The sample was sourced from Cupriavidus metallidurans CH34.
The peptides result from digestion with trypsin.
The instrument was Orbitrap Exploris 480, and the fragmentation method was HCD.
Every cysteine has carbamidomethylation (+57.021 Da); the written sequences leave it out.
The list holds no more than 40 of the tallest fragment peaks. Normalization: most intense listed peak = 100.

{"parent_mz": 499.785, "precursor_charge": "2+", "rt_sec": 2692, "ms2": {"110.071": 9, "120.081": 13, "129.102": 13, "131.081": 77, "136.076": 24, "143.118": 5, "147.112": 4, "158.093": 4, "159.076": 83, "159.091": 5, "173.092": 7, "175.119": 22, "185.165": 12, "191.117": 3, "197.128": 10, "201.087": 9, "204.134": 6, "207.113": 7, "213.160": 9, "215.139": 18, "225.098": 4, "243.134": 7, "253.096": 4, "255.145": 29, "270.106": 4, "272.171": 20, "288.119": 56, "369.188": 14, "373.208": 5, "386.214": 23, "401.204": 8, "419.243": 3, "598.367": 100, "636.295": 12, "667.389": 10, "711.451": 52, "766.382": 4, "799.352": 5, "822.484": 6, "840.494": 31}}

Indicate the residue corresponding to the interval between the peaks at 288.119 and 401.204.
Spacing 113.085 -> leucine or isoleucine (L/I), residue mass 113.084.

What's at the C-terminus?
Arginine [R].

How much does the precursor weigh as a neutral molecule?
The m/z less the proton mass (1.00728), all multiplied by 2, is 997.555 Da.

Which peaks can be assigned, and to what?
m/z 131.081: a2+
m/z 158.093: y1-NH3+
m/z 159.076: b2+
m/z 173.092: int AE-CO
m/z 175.119: y1+
m/z 185.165: int IV-CO
m/z 201.087: int AE
m/z 213.160: int IV
m/z 215.139: int EI-CO
m/z 243.134: int EI
m/z 255.145: y2-NH3+
m/z 270.106: b3-H2O+
m/z 272.171: y2+
m/z 288.119: b3+
m/z 369.188: y3-NH3+
m/z 373.208: a4+
m/z 386.214: y3+
m/z 401.204: b4+
m/z 598.367: y5+
m/z 711.451: y6+
m/z 822.484: y7-H2O+
m/z 840.494: y7+

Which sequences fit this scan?
SAEIVINPR
ID confidence: secure

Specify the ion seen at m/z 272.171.
m/z 272.171 is due to y2+, that is, the last 2 residues (PR), charge 1+.

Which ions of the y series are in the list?
y1, y2, y3, y5, y6 and y7.

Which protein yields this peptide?
ADP-glucose pyrophosphorylase (Rmet_1807, Q1LME0), residues 71 to 79.